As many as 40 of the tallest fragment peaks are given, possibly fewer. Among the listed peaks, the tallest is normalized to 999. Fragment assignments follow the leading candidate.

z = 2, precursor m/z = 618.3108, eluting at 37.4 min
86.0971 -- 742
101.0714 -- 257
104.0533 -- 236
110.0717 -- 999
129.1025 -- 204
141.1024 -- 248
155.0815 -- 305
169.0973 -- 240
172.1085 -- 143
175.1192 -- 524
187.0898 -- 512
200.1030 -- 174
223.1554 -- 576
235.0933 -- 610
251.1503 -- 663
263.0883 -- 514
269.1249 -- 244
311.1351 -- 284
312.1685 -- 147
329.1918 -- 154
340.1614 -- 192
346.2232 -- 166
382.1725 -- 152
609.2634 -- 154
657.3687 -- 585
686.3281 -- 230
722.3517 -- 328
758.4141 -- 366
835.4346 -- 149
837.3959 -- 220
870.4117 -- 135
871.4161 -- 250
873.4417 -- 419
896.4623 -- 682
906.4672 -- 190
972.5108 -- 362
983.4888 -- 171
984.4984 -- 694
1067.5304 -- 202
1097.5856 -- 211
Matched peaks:
  175.1192 y1 +R
  686.3281 y5
  896.4623 y7 +PI
  1067.5304 y9 +GN
  169.0973 b2 +AP
  340.1614 b4 +GN
  141.1024 a2
  312.1685 a4
  269.1249 internal-PGN
  722.3517 internal-PIANYY
  86.0971 L/I immonium
Peptide: APGNPIANYYR, 0.90
Chemical formula: C56H82N16O16; Calculated mass: 1234.6095 Da; Explained intensity: 28%; Bond coverage: 4 of 10; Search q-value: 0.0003; Source protein: Formyl-CoA transferase (FRAAL3596, Q0RJS2); Protein positions: 240-250; Species: Frankia alni; Precursor neutral mass: 1234.607 Da

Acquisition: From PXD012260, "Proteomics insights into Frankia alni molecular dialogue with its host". Taxon: Frankia alni ACN14a. For digestion, trypsin was used. Run on Q Exactive.